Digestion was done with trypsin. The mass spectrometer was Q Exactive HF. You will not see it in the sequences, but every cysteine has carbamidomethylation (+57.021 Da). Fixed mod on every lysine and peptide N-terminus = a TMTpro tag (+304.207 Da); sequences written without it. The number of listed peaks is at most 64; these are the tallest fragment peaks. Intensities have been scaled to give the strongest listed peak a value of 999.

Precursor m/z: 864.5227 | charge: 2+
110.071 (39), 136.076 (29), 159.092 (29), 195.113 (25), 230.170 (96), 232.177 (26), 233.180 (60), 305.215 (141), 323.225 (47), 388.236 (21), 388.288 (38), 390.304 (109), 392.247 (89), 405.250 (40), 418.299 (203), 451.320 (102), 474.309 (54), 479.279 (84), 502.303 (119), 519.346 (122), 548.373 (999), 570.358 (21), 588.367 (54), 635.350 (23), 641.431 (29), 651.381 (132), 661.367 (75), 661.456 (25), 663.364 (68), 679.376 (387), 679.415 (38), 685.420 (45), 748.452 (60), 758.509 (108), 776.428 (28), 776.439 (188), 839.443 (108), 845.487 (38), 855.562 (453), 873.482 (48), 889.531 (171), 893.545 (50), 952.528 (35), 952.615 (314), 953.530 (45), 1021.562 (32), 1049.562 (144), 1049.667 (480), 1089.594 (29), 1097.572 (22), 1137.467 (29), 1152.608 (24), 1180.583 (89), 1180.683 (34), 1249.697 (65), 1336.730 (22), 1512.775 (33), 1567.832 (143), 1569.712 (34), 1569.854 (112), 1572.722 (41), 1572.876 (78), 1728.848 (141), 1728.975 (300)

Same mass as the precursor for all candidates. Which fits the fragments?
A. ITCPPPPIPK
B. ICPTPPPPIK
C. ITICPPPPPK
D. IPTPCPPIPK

Option A. Count the b and y ions that match: 12 for A, 8 for B, 6 for C and 8 for D.

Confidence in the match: almost certain
Marked peaks: y1 (451.32), y2 (548.37), y3 (661.46), y4 (758.51), y5 (855.56), y6 (952.62), y7 (1049.67), b1 (418.30), b2 (519.35), b3 (679.38), b4 (776.43), b5 (873.48), b3-H2O (661.37), b6-H2O (952.53), a1 (390.30), a3 (651.38), a5 (845.49), int(PP) (195.11), int(PPPI) (405.25), int(PPPPI) (502.30), tag ion (305.22)